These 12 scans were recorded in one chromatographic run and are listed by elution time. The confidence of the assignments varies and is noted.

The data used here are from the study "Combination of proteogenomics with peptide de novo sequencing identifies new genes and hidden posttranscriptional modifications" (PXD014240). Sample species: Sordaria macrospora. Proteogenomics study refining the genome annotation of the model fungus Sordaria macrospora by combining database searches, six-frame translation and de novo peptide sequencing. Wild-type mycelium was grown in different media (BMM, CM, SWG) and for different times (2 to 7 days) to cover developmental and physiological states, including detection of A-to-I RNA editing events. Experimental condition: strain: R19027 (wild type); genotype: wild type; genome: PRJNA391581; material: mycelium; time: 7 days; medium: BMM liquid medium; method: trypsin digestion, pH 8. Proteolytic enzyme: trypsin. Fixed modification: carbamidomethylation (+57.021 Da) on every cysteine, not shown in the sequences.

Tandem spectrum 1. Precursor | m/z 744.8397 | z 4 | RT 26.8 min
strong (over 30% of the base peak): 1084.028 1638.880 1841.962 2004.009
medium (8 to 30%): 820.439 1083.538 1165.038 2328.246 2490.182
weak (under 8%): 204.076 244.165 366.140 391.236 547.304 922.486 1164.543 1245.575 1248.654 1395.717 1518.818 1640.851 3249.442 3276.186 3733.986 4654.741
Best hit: unknown

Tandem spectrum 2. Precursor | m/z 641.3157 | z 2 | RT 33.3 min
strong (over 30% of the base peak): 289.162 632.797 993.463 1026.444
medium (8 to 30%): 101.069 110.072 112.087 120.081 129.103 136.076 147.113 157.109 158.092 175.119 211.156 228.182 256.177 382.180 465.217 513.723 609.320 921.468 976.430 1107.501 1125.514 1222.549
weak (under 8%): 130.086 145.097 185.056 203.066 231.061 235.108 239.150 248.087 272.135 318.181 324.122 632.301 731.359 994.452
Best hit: none found

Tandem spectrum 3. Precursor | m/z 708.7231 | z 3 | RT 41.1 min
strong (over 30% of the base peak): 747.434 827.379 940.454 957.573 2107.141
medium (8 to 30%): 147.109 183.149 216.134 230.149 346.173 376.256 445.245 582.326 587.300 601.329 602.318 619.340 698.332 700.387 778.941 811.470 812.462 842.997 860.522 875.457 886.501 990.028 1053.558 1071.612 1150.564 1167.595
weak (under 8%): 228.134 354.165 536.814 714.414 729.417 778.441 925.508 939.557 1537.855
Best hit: no confident match

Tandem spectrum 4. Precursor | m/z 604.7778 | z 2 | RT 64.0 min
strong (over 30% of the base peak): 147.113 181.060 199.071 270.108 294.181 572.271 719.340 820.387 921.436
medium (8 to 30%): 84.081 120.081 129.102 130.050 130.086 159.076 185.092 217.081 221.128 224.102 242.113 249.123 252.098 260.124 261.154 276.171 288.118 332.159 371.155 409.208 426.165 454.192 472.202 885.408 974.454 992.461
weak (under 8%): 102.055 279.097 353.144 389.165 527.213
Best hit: unidentified

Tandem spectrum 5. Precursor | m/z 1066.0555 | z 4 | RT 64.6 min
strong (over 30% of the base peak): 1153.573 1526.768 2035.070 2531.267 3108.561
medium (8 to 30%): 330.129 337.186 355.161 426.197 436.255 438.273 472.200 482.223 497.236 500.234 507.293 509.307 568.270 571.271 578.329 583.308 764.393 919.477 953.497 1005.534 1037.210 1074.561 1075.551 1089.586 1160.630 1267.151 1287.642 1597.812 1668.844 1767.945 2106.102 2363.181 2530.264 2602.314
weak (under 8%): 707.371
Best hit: none found

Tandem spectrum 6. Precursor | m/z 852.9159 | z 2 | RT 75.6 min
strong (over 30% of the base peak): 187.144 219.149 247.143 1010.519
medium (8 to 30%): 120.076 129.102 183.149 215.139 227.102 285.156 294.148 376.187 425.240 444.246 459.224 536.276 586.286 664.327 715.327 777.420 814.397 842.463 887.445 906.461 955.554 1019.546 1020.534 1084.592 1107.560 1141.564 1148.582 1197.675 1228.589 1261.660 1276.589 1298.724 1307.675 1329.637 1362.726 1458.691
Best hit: none found
Some peaks fit a peptide that may have been co-isolated: TIQTLELELQEIM[Oxidation]K, 2+, precursor 852.96. Ions: 215.139 = b2, 294.148 = y2, 444.246 = b4, 536.276 = y4, 777.420 = y6, 906.461 = y7, 1019.546 = y8, 1148.582 = y9, 1362.726 = y11

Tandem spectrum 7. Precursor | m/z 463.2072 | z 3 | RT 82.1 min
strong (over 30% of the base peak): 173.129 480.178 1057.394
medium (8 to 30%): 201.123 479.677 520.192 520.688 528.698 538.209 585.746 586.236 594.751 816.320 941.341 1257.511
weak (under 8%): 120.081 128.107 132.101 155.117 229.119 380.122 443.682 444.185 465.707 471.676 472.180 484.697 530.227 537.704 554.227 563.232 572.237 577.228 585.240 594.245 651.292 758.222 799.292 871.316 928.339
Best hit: no reliable match

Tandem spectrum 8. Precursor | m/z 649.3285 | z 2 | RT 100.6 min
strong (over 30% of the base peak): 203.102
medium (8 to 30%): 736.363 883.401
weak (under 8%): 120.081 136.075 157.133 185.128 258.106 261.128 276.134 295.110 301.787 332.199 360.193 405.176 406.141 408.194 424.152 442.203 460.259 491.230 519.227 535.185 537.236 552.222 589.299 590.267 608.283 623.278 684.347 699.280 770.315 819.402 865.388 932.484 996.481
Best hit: unassigned

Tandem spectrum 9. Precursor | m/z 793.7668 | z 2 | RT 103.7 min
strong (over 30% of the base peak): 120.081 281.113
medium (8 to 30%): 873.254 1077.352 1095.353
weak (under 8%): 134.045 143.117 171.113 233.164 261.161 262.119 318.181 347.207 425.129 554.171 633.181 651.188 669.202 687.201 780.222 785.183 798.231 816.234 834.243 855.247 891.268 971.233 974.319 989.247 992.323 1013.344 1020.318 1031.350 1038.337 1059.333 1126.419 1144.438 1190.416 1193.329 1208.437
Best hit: unassigned

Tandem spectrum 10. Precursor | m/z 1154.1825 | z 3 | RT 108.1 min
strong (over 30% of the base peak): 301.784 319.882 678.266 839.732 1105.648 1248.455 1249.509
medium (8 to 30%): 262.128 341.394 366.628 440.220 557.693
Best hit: no confident match

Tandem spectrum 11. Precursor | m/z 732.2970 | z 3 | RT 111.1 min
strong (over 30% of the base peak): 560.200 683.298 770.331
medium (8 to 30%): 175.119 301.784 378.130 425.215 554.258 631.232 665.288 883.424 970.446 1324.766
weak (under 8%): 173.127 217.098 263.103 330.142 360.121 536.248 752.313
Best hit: not identified

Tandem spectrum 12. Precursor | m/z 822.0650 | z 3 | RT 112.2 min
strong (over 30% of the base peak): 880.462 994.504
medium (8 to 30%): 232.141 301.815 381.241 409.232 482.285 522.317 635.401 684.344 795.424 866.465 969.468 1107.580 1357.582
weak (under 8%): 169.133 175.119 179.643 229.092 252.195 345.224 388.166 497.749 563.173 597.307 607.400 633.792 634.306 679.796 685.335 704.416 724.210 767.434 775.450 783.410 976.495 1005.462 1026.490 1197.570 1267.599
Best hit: not identified